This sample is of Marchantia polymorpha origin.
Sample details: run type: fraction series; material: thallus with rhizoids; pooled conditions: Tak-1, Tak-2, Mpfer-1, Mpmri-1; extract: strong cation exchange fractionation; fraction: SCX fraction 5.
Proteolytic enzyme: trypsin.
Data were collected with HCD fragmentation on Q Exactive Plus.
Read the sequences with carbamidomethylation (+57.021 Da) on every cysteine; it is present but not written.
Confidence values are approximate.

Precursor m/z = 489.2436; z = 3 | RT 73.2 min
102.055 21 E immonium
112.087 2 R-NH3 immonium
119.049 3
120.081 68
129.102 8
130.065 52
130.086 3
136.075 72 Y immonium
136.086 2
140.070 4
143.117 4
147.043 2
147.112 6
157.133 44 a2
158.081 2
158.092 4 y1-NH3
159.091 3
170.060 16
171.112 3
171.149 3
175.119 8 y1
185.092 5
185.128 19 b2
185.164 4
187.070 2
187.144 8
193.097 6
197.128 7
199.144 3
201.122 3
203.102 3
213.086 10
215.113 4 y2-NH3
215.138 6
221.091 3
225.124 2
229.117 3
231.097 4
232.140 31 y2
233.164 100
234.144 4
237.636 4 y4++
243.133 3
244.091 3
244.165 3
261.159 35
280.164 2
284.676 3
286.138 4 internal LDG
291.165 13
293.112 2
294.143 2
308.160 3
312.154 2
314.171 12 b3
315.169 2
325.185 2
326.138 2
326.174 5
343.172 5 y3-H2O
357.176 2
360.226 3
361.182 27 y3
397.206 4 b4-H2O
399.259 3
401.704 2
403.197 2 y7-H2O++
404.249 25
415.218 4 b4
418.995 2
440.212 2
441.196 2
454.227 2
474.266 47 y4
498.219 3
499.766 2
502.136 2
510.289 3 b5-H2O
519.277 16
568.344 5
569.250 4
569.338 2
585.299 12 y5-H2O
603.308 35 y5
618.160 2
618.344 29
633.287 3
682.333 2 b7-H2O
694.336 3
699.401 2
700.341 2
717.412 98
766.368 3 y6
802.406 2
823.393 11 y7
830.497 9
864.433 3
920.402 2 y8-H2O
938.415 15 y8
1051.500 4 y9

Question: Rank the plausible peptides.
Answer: AIETLDGYELEGR (secure)

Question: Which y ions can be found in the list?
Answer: y1, y2, y3, y4, y5, y6, y7, y8 and y9.

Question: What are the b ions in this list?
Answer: b2, b3 and b4.